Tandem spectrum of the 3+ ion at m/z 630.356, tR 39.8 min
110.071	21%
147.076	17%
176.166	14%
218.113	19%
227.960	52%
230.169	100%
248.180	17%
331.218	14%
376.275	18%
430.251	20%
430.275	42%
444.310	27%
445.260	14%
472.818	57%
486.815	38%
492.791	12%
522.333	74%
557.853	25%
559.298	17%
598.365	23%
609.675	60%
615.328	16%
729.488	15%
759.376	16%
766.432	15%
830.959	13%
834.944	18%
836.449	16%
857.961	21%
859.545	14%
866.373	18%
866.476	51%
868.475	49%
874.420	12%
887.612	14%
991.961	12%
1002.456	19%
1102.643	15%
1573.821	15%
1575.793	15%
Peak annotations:
y1 +K[TMT6plex]: 376.275
y4 +PGK[TMT6plex]: 887.612
y4 2+: 444.310
b2 +[TMT6plex]-EA: 430.251
b3 +E: 559.298
b5 +AE: 759.376
b7 +NE: 1002.456
a1: 331.218
cleaved tag: 230.169
Sequences that fit:
* [TMT6plex]-EAEAENEPGK[TMT6plex]K[TMT6plex]	probable
Formula: C73[13C]12H140N17[15N]3O27 | Theoretical neutral mass: 1888.0510 Da | Intensity explained: 24% | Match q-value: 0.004 | Precursor neutral mass: 1888.046 Da | Order taken from the database: E1-A2, A4-E5, N6-E7, P8-K10

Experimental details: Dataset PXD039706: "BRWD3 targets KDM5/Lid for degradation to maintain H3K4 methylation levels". Source species: Drosophila melanogaster. Experimental condition: material: embryos; time: 18-24 h after egg laying; extract: anti-HA immunoprecipitation; mixed conditions: BRWD3-HA IP and Oregon-R control IP, 3 replicates each. The protease here was trypsin. Instrument and fragmentation method: Orbitrap Fusion, HCD.